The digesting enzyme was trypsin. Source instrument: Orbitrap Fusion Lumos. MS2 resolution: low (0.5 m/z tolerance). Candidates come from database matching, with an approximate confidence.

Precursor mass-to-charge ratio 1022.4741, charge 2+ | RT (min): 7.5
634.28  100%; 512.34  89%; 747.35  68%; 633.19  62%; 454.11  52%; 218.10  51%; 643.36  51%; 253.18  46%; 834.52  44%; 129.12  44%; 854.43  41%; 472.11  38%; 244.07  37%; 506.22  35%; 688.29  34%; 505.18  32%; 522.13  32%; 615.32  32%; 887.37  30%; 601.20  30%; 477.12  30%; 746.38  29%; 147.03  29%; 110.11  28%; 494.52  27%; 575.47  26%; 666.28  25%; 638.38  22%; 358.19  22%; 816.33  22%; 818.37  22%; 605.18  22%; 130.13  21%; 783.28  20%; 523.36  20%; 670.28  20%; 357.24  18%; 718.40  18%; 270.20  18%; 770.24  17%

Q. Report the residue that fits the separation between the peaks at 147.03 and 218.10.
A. A residue mass of 71.04, that of alanine (A), matches the observed gap of 71.07.

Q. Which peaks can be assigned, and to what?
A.
- 147.03: y1
- 218.10: y2
- 818.37: y7
- 270.20: b2
- 512.34: b4
- 643.36: b5
- 854.43: b7
- 129.12: y1-H2O
- 253.18: b2-NH3
- 615.32: a5

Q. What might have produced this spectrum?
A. LRLEMPNEDQNENNEAK
Match confidence: 0.99
Also possible: none close

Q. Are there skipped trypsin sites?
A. Missed cleavage count: 1; located after R2.